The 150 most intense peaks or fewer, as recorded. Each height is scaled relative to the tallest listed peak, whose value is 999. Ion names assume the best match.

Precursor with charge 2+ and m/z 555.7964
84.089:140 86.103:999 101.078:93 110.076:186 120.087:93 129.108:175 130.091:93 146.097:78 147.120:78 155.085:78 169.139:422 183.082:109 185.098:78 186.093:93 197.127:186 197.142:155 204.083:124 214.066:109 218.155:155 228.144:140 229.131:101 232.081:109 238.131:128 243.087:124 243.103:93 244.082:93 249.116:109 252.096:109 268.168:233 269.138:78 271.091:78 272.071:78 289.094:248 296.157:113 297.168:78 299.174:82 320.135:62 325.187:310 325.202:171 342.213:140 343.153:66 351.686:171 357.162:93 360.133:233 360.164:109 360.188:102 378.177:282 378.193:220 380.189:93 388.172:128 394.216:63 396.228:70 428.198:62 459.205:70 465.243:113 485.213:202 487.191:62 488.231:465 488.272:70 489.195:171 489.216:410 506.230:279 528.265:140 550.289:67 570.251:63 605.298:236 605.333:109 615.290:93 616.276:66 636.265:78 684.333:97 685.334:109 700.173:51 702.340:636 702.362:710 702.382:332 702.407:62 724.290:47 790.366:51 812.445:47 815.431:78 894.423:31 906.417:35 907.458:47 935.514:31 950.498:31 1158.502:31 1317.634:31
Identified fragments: y2 at 218.155, y3 at 378.177, y4 at 506.230, y5 at 605.298, y6 at 702.362, y6++ at 351.686, y7 at 815.431, b2 at 183.082, b3 at 296.157, y1-NH3 at 130.091, y3-H2O at 360.164, y4-H2O at 488.231, y4-NH3 at 489.216, y6-NH3 at 685.334, b5-H2O at 488.272, a2 at 155.085, a3 at 268.168, int PVQ at 325.187, int QC[Carbamidomethyl]A at 360.133, int PVQC[Carbamidomethyl] at 485.213
Interpretation: [Gln->pyro-Glu]-QAILPVQC[Carbamidomethyl]AK (0.99)
Formula: C49H83N13O14S
Precursor error: -10.9 ppm
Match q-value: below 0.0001
Measured neutral mass: 1109.578 Da

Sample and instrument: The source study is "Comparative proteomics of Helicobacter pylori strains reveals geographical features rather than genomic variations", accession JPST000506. Conditions of this sample: organism: Helicobacter pylori. Cleavage enzyme: trypsin.